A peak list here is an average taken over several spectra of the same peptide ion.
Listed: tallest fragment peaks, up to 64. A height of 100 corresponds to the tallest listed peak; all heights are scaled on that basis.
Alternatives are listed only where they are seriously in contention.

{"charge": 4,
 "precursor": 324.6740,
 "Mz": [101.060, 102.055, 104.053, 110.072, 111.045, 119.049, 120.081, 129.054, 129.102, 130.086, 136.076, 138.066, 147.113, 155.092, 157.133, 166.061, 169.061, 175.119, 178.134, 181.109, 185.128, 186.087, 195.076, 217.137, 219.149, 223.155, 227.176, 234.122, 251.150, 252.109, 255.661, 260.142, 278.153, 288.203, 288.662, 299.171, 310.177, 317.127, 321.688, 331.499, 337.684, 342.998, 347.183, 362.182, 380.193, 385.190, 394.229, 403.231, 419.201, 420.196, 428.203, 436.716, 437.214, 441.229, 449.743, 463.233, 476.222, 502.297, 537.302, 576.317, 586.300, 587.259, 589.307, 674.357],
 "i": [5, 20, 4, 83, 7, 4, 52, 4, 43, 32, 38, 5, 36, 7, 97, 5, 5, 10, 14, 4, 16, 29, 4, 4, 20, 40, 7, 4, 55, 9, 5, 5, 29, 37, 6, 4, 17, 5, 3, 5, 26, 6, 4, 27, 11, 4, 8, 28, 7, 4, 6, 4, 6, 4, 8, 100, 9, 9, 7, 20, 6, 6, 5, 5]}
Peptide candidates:
  HLEELHNLYK: 0.99
Molecular formula: C59H90N16O17
Intensity explained: 43%
From protein: Ribonuclease R (rnr, P21499)
Residues: 406-415
Taxon: Escherichia coli
Fragment ions: 147.113 y1 | 310.177 y2 | 537.302 y4 | 674.357 y5 | 337.684 y5++ | 394.229 y6++ | 251.150 b2 | 380.193 b3 | 437.214 b7++ | 129.102 y1-H2O | 130.086 y1-NH3 | 449.743 y7-H2O++ | 362.182 b3-H2O | 428.203 b7-H2O++ | 223.155 a2 | 102.055 immonium E | 110.072 immonium H | 136.076 immonium Y

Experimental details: The sample is from Escherichia coli. Frag. method: HCD.